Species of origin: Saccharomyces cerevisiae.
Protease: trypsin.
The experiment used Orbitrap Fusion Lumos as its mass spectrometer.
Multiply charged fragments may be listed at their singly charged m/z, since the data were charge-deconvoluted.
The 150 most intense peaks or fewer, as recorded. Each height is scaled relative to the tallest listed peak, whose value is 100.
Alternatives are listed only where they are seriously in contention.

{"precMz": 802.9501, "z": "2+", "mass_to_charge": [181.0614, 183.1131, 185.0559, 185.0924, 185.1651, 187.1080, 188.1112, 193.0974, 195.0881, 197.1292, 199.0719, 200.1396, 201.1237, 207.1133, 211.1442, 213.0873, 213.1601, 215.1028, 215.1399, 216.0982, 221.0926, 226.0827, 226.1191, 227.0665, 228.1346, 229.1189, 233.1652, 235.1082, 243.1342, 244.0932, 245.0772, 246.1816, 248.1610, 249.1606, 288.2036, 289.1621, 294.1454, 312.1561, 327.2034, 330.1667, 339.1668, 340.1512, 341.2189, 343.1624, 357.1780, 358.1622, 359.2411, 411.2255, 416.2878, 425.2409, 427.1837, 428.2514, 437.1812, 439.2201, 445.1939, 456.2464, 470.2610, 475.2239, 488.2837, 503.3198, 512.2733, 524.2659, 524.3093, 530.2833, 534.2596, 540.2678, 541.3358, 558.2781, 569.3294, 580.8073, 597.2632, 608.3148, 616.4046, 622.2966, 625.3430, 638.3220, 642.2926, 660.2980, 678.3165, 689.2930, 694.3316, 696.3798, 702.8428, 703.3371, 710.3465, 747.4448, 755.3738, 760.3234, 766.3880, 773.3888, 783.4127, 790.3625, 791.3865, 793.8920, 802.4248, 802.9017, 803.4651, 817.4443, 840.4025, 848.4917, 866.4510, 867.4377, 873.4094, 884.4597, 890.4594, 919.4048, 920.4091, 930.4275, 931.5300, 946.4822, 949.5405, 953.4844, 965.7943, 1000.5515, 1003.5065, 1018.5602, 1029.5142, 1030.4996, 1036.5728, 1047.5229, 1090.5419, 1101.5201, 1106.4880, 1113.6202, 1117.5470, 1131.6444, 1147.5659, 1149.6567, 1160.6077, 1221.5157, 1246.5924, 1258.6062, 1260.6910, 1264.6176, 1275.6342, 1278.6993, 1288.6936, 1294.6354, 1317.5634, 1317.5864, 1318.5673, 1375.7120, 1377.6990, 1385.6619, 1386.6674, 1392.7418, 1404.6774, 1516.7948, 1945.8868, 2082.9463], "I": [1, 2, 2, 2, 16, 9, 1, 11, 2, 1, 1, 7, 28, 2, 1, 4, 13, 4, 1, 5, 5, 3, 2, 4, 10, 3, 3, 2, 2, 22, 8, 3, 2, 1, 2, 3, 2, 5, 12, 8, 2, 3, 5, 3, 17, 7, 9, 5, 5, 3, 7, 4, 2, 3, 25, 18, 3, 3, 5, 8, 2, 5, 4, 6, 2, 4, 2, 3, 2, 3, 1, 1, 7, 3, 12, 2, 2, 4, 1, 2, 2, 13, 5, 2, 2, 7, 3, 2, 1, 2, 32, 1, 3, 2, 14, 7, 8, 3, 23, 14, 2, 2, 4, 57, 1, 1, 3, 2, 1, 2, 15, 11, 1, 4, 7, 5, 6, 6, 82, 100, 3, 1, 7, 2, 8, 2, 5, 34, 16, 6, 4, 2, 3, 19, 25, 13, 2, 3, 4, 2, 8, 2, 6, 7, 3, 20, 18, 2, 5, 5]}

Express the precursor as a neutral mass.
A neutral mass of 1603.886 Da follows from (m/z − 1.00728) × 2.

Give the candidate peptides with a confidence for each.
VLNEISTTMLSGLVK
Est. probability: 99%

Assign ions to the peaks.
a2	185.17
b2	213.16
y2	246.18
int. EIS-18	312.16
b3	327.20
int. EIS	330.17
int. LNE-18	339.17
int. LNE	357.18
y4	416.29
a4	428.25
b4-17	439.22
b4	456.25
int. LNEI	470.26
y5	503.32
a5	541.34
b5	569.33
y6	616.40
y7	747.44
y8	848.49
y9-18	931.53
y9	949.54
y10-18	1018.56
y10	1036.57
y11-18	1131.64
y11	1149.66
y12-18	1260.69
y12	1278.70
y13-17	1375.71
y13	1392.74

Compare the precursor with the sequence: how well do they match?
The theoretical value, m/z 802.9500, yields a relative error of +0.1 ppm.

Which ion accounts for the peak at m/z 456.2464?
The peak at m/z 456.2464 is assigned to b4, which represents the first 4 residues (VLNE), charge 1+.

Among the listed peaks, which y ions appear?
y2, y4, y5, y6, y7, y8, y9, y10, y11, y12 and y13.